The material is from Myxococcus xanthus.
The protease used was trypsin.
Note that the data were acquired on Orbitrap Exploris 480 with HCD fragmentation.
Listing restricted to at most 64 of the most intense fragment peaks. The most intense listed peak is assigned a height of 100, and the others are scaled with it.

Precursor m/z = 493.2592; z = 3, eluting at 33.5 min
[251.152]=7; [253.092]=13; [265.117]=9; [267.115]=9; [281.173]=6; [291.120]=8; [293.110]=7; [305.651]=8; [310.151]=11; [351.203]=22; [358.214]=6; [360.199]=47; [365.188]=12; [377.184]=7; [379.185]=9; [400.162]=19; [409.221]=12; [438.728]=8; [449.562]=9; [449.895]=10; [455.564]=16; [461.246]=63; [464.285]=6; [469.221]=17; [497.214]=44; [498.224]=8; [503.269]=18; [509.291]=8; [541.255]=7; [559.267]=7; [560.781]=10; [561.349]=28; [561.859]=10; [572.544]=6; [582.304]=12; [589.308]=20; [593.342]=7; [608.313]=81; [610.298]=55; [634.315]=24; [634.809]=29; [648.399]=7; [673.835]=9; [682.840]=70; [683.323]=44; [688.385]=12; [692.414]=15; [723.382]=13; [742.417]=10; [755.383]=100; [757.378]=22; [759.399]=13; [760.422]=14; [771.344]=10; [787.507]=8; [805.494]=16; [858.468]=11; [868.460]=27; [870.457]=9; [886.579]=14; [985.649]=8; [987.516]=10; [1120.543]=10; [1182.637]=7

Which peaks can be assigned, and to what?
360.20 is y4, 461.25 is y5, 608.31 is y6, 755.38 is y7, 868.46 is y8, 503.27 is y9++, 1120.54 is y10, 560.78 is y10++, 634.32 is y11++, 682.84 is y12++, 455.56 is y12+++, 358.21 is b3, 610.30 is b5, 305.65 is b5++, 723.38 is b6, 870.46 is b7, 987.52 is y9-H2O, 673.84 is y12-H2O++, 582.30 is a5, 251.15 is internal HI, 253.09 is internal DH, 400.16 is internal FDH, 497.21 is internal PFDH

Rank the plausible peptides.
* LPFDHIFFTGGAR (0.99)
Likely also present: LAATHVVIIPIFGK, 3+, precursor 493.64. Ions: 351.20 is y3, 464.29 is y4, 593.34 is b6, 692.41 is b7, 787.51 is y7, 805.49 is b8, 886.58 is y8, 985.65 is y9